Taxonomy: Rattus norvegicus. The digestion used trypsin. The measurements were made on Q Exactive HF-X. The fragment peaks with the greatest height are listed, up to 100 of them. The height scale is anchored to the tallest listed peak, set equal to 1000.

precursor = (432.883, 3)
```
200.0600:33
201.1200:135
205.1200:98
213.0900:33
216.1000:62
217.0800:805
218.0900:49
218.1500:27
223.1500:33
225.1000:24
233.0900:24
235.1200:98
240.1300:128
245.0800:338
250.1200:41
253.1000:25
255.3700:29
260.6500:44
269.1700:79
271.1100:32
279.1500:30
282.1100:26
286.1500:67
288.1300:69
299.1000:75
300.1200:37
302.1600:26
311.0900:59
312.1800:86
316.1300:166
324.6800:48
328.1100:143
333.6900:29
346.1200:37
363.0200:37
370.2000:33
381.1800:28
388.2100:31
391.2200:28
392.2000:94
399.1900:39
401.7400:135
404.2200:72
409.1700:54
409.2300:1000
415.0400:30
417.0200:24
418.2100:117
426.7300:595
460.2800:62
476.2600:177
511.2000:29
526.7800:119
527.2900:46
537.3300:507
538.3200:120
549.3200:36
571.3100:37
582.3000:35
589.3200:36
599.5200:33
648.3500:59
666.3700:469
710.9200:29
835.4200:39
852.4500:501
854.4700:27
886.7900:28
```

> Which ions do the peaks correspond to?
205.12: y(3)²⁺, 217.08: a(2), 235.12: int PH, 245.08: b(2), 260.65: y(4)-NH3²⁺, 269.17: y(4)²⁺, 312.18: y(2), 316.13: int WE, 324.68: y(5)-H2O²⁺, 328.11: b(3)-H2O, 333.69: y(5)²⁺, 346.12: b(3), 391.22: y(3)-H2O, 392.20: y(3)-NH3, 409.23: y(3), 418.21: y(6)-NH3²⁺, 426.73: y(6)²⁺, 476.26: y(7)²⁺, 526.78: y(8)²⁺, 537.33: y(4), 582.30: y(9)-H2O²⁺, 648.35: y(5)-H2O, 666.37: y(5), 835.42: y(6)-NH3, 852.45: y(6)

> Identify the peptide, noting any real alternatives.
DETVWEKPHR
How sure: almost certain, 99%

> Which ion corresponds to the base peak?
m/z 409.2300: y(3), the last 3 residues (PHR), charge 1+.